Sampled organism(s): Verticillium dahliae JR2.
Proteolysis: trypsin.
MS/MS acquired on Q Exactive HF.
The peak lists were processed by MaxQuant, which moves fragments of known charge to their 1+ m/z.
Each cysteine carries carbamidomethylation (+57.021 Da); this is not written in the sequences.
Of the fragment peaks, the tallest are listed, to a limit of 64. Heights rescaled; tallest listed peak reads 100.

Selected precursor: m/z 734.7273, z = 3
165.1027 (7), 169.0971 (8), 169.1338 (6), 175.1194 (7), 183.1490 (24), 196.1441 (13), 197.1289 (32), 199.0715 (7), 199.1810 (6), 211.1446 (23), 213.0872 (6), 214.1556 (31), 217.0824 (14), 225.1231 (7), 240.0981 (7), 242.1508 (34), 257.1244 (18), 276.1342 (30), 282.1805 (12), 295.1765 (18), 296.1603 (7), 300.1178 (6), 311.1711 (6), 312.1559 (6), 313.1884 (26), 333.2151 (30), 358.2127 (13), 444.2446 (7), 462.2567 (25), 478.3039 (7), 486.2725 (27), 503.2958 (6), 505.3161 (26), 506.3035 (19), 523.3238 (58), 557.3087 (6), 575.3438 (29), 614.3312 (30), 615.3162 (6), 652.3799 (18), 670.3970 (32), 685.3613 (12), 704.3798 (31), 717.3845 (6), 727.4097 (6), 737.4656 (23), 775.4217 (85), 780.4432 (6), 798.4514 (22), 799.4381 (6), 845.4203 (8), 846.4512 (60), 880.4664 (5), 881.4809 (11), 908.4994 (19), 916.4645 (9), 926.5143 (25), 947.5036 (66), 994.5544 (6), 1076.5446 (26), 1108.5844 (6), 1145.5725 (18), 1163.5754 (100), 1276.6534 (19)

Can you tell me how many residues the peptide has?
Residues: 20.

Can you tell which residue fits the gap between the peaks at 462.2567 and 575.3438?
The observed gap, 113.0871, agrees with the residue mass of leucine or isoleucine (L/I), 113.0841.

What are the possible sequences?
QIAPLFQQLSETAAEIESVK (firm, 99%)

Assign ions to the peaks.
y3 = 333.2151 | y4 = 462.2567 | y5 = 575.3438 | y6 = 704.3798 | y7 = 775.4217 | y8 = 846.4512 | y9 = 947.5036 | y10 = 1076.5446 | y11 = 1163.5754 | y12 = 1276.6534 | b2 = 242.1508 | b3 = 313.1884 | b5 = 523.3238 | b6 = 670.3970 | b7 = 798.4514 | b8 = 926.5143 | y4-H2O = 444.2446 | y11-H2O = 1145.5725 | b2-NH3 = 225.1231 | b3-H2O = 295.1765 | b3-NH3 = 296.1603 | b5-H2O = 505.3161 | b5-NH3 = 506.3035 | b6-H2O = 652.3799 | b7-H2O = 780.4432 | b8-H2O = 908.4994 | a2 = 214.1556 | int(AP) = 169.0971 | int(PL-CO) = 183.1490 | int(SE-H2O) = 199.0715 | int(PL) = 211.1446 | int(SE) = 217.0824 | int(QQ) = 257.1244 | int(FQ) = 276.1342 | int(IAP) = 282.1805 | int(PLF) = 358.2127 | int(PLFQ) = 486.2725 | int(PLFQQ) = 614.3312 | int(PLFQQL) = 727.4097

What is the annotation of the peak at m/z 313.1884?
Identity of m/z 313.1884: b3 - the first 3 residues (QIA), charge 1+.

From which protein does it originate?
Thioredoxin (VDGE_04529, A0A444S3T8), residues 38 to 57; the same sequence is also encoded elsewhere (other genes: 1).